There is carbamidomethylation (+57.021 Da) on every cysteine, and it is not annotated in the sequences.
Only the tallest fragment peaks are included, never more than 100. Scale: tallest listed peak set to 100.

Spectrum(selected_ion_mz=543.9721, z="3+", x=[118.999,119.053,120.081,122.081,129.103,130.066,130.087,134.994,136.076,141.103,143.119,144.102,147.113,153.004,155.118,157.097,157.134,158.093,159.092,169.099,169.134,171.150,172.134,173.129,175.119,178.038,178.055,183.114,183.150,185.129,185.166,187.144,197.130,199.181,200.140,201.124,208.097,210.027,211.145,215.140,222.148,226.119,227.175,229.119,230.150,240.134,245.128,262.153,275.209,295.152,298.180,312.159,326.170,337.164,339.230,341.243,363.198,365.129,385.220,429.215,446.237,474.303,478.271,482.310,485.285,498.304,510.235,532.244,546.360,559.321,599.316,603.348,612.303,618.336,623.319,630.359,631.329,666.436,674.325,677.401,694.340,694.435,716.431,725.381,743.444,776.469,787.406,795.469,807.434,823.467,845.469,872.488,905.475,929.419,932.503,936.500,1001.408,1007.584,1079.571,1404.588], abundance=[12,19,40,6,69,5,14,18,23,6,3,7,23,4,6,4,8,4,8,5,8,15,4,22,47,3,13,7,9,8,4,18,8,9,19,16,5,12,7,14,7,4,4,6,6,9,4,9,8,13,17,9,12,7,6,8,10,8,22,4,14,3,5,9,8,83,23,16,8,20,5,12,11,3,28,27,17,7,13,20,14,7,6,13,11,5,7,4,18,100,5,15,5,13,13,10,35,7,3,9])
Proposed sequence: RIDIPVELALM[Oxidation]TSR, 99%
Molecular formula: C70H124N20O22S; Monoisotopic mass: 1628.8920 Da; Mass error: +1.5 ppm; Bond coverage: 10 of 13; Protein's organism: Saccharomyces cerevisiae; Residues the ladder does not order: R1-D3, L8-A9
Ion assignments: 158.093 = y1-NH3, 175.119 = y1, 245.128 = y2-NH3, 262.153 = y2, 298.180 = b5²⁺, 312.159 = y5²⁺, 326.170 = int DIP, 363.198 = y3, 385.220 = b3, 446.237 = y4-CH4SO, 498.304 = b4, 510.235 = y4, 559.321 = y5-CH4SO, 623.319 = y5, 630.359 = y6-CH4SO, 677.401 = b6-NH3, 694.435 = b6, 743.444 = y7-CH4SO, 795.469 = a7, 807.434 = y7, 823.467 = b7, 872.488 = y8-CH4SO, 936.500 = y8, 1007.584 = b9

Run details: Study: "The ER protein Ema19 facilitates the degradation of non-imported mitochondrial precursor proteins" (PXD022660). Species in the dataset: Chlamydomonas reinhardtii and Saccharomyces cerevisiae. Experimental condition: material: cell lysate; medium: full medium with 2% glucose; extract: GFP-Trap co-immunoprecipitation, on-bead tryptic digest. Proteins were subjected to digestion with trypsin. Spectra were acquired on Q Exactive HF. Where isotope peaks gave a fragment's charge, it was converted to its singly charged m/z.